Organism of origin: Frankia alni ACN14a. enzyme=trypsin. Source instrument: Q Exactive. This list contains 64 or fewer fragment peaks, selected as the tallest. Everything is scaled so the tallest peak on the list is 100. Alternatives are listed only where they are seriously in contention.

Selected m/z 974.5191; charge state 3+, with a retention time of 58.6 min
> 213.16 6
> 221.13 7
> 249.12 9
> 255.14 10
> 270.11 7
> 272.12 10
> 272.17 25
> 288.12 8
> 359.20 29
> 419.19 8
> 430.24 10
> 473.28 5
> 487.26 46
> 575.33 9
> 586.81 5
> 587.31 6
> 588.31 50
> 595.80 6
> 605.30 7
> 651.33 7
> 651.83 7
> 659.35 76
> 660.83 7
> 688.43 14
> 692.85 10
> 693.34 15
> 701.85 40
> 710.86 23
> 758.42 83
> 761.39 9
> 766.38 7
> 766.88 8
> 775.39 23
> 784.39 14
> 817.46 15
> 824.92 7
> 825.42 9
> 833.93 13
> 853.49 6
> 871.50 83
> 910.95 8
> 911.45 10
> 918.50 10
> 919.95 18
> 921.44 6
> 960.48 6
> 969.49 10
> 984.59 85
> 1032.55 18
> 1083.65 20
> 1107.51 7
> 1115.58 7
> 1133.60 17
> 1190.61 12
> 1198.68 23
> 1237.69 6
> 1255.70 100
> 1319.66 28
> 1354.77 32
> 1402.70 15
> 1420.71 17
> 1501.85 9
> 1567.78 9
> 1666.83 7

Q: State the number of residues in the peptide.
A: Residue count: 29.

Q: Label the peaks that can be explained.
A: b2 = 213.16 | int TF-CO = 221.13 | int TF = 249.12 | y2-NH3 = 255.14 | int TGE-H2O = 270.11 | int VGD = 272.12 | y2 = 272.17 | int TGE = 288.12 | y3 = 359.20 | int FVGD = 419.19 | y4 = 430.24 | y5 = 487.26 | b6 = 575.33 | b12-H2O++ = 586.81 | b12-H2O++ M+1 = 587.31 | y6 = 588.31 | b13-H2O++ = 651.33 | b13-NH3++ = 651.83 | y7 = 659.35 | b14-H2O++ = 701.85 | b14++ = 710.86 | y8 = 758.42 | b15-H2O++ = 775.39 | b15++ = 784.39 | b8 = 817.46 | b16-H2O++ = 824.92 | b16-NH3++ = 825.42 | b16++ = 833.93 | y9-H2O = 853.49 | y9 = 871.50 | b18-H2O++ = 910.95 | b18-H2O++ M+1 = 911.45 | b9 = 918.50 | b18++ = 919.95 | b19-H2O++ = 960.48 | b19++ = 969.49 | y10 = 984.59 | b10 = 1032.55 | y11 = 1083.65 | b11-H2O = 1115.58 | b11 = 1133.60 | b12 = 1190.61 | y12 = 1198.68 | y13-H2O = 1237.69 | y13 = 1255.70 | b13 = 1319.66 | y14 = 1354.77 | b14-H2O = 1402.70 | b14 = 1420.71 | y15 = 1501.85 | b15 = 1567.78

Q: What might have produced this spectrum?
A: LVGPHAIETNTGETFVGDVILVATGASPR 99%